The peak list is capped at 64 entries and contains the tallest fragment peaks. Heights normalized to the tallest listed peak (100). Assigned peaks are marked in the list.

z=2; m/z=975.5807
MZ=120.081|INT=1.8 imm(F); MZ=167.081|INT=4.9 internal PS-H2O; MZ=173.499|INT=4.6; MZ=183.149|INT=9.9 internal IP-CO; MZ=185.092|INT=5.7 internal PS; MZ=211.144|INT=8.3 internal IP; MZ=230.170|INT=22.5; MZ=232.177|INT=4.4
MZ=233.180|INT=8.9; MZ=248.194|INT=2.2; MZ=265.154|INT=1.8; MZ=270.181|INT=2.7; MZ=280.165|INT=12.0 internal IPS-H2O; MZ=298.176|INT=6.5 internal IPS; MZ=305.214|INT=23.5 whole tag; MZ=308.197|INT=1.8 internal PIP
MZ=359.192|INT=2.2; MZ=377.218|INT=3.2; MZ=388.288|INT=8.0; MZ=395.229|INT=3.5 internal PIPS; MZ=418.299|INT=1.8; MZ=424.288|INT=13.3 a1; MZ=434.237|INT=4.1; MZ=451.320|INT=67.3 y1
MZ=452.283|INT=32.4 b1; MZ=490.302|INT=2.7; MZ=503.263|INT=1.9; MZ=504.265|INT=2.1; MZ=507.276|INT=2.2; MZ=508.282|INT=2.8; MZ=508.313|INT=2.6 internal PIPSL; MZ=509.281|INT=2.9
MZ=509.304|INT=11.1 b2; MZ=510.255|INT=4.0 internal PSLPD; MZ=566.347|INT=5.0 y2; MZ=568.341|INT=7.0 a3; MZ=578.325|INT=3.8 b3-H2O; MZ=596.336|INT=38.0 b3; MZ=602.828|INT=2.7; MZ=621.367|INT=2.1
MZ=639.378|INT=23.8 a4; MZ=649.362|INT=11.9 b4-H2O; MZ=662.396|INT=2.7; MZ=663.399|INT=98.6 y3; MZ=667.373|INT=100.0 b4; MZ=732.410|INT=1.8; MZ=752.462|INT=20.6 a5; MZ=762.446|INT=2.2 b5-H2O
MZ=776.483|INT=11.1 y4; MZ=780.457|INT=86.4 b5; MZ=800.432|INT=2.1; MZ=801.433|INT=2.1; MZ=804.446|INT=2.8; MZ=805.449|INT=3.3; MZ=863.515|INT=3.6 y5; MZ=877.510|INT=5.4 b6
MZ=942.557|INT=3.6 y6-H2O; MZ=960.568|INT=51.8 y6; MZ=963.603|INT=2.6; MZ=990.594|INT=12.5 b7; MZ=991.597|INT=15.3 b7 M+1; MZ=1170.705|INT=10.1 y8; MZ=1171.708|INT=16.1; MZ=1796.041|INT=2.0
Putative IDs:
  (tmtpro)-FGSAIPIPSLPDK(tmtpro) (near certain)
Modifications: a TMTpro tag on the N-terminus and a TMTpro tag on K13
Elemental formula: C79[13C]14H150N16[15N]4O24
Theoretical neutral mass: 1949.1483 Da
Backbone bonds with an ion: 12 of 12
Residues the ladder does not order: none

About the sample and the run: Organism: Rattus norvegicus. Sample conditions: material: whole brain. The sample was digested using trypsin. Setup: Orbitrap Fusion, HCD.